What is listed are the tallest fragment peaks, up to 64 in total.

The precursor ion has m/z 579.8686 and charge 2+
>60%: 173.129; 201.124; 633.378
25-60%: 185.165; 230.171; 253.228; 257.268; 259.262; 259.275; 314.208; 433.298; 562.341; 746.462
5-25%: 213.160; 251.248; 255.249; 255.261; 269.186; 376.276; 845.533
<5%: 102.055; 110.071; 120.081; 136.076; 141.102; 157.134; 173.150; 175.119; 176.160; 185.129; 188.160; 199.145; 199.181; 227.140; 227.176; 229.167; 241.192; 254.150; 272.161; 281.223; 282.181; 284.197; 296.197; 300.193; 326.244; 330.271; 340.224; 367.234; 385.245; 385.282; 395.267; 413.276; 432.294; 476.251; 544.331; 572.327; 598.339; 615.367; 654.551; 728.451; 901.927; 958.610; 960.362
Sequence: SLLVLAEGK(+229.16), 99%
Formula: C50[13C]4H96N11[15N]O15 | Mass error: +0.3 ppm | Cleavages seen: 7 of 8 | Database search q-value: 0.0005 | Taxon: Mytilus galloprovincialis | Measured neutral mass: 1157.723 Da | Order not fixed by the main ion series: S1-L2
Peak annotations: b2 = 201.124, a2 = 173.129, y4 = 633.378, b3 = 314.208, y2 = 433.298, y3 = 562.341, y5 = 746.462, intact tag = 230.171, LV-28 internal = 185.165, LV internal = 213.160, y1 = 376.276, y6 = 845.533, y3-18 = 544.331, LA-28 internal = 157.134, b3-18 = 296.197, LA internal = 185.129, b4 = 413.276, LL internal = 227.176, LLV internal = 326.244, y7 = 958.610, y5-18 = 728.451, LL-28 internal = 199.181, VLA internal = 284.197, y4-18 = 615.367, a4 = 385.282, b4-18 = 395.267, E immonium = 102.055

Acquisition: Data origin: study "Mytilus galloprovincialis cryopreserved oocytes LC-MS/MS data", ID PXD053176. The analysed material came from Mytilus galloprovincialis. Experimental condition: material: oocytes; multiplexed conditions: seawater control, DMSO 1.5 M, ethylene glycol 1.5 M, each cryoprotectant with flash freezing or monitored slow freezing; fraction: 4. The proteins underwent trypsin digestion. Note that the instrument was LTQ Orbitrap Elite.